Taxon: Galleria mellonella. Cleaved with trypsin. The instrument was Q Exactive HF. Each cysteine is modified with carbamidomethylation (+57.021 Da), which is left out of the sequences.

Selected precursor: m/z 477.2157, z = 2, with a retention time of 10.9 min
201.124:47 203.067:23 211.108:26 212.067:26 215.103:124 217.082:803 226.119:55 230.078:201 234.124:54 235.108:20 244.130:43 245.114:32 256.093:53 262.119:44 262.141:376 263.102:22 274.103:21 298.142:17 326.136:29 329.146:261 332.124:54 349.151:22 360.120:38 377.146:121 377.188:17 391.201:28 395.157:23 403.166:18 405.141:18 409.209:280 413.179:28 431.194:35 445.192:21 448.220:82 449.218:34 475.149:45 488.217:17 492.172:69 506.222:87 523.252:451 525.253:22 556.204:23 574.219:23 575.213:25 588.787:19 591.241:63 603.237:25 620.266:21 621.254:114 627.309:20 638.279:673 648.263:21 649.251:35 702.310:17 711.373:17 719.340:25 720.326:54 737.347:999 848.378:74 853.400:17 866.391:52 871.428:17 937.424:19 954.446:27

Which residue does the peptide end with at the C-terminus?
That is lysine (K).

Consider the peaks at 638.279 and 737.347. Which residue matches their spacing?
The separation is 99.068, consistent with valine (V) at residue mass 99.068.

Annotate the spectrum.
{"y2": 262.141, "y3": 409.209, "y4": 523.252, "y5": 638.279, "y6": 737.347, "y7": 866.391, "b2": 217.082, "y2-18": 244.130, "y2-17": 245.114, "y3-18": 391.201, "y4-17": 506.222, "y5-18": 620.266, "y5-17": 621.254, "y6-18": 719.340, "y6-17": 720.326, "y7-18": 848.378, "b3-18": 298.142, "internal VD": 215.103, "internal DN": 230.078, "internal NF-28": 234.124, "internal FD-28": 235.108, "internal NF": 262.119, "internal FD": 263.102, "internal VDN": 329.146, "internal DNF": 377.146, "internal DNFD": 492.172}

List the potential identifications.
SEVDNFDK
Posterior probability: 0.99
Alternative assignments: none

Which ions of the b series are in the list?
b2.